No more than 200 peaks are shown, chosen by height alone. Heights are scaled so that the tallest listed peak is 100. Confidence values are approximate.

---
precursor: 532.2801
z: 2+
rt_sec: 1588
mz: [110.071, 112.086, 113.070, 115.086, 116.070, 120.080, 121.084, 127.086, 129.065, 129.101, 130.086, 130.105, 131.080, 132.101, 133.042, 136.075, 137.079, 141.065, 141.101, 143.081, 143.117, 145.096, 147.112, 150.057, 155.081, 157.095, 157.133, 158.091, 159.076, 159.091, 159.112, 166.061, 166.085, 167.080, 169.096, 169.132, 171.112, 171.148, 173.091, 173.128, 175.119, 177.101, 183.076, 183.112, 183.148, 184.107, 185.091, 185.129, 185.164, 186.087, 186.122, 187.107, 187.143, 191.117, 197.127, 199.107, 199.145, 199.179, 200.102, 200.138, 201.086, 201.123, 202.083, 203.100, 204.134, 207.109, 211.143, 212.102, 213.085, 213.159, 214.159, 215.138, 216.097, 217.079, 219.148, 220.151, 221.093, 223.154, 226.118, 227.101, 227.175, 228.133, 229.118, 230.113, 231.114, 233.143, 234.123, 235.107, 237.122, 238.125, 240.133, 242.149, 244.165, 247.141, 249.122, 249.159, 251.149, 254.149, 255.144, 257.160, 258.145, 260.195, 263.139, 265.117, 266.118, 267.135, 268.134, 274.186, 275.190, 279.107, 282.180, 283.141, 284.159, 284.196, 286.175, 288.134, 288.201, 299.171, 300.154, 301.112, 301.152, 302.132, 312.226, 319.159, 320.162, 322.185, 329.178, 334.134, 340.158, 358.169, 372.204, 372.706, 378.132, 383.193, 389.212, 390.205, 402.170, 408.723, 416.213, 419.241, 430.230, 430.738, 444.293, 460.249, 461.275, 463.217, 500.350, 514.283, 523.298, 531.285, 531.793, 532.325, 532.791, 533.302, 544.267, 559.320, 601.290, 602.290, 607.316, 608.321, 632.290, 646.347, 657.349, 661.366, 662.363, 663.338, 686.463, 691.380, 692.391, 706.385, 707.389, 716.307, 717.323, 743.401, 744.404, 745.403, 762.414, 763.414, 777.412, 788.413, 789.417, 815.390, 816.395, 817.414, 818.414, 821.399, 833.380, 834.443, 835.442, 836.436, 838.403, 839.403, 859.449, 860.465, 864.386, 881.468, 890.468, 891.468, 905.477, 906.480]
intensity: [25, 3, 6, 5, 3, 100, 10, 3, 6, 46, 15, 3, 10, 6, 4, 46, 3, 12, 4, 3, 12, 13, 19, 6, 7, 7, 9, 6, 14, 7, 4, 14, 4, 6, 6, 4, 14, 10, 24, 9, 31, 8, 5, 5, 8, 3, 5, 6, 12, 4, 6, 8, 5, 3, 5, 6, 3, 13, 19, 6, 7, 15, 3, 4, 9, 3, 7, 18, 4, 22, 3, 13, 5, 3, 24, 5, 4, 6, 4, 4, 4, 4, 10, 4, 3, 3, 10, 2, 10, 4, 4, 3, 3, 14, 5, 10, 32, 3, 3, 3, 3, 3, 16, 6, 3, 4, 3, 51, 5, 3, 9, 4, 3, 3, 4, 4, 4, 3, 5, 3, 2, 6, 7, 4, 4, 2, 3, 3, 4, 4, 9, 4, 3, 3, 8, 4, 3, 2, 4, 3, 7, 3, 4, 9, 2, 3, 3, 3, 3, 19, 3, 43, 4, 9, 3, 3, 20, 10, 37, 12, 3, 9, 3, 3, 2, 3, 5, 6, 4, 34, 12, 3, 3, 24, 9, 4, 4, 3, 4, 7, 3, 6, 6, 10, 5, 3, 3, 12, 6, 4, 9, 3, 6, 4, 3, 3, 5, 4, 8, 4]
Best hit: GTAQVFADVR, firm, 99%
Modified residues: none
Chemical formula: C46H74N14O15
Theoretical neutral mass: 1062.5458 Da
Matched intensity: 27%
Measured neutral mass: 1062.546 Da
Termini: one end was not made by the enzyme
Residues the ladder does not order: G1-T2
Peak identities: 120.080 F immonium, 274.186 y2, 607.316 y5, 706.385 y6, 175.119 y1, 212.102 b3-H2O, 159.076 b2, 141.065 b2-H2O, 834.443 y7, 707.389 y6 isotope, 608.321 y5 isotope, 817.414 y7-NH3, 121.084 F immonium isotope, 131.080 a2, 460.249 y4, 905.477 y8, 389.212 y3, 835.442 y7 isotope, 158.091 y1-NH3, 275.190 y2 isotope, 818.414 y7-NH3 isotope, 358.169 b4, 283.141 internal TAQ-H2O, 340.158 b4-H2O, 906.480 y8 isotope, 230.113 b3, 257.160 y2-NH3, 112.086 R-NH3 immonium, 299.171 internal AQV, 301.152 internal TAQ, 408.723 y7-H2O++

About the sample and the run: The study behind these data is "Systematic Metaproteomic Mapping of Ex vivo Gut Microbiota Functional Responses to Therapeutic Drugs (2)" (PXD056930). Sample conditions: organism: human gut metagenome; material: feces (ex vivo cultured gut microbiota). Digestion was done with trypsin. Instrument: Orbitrap Exploris 480; fragmentation: HCD.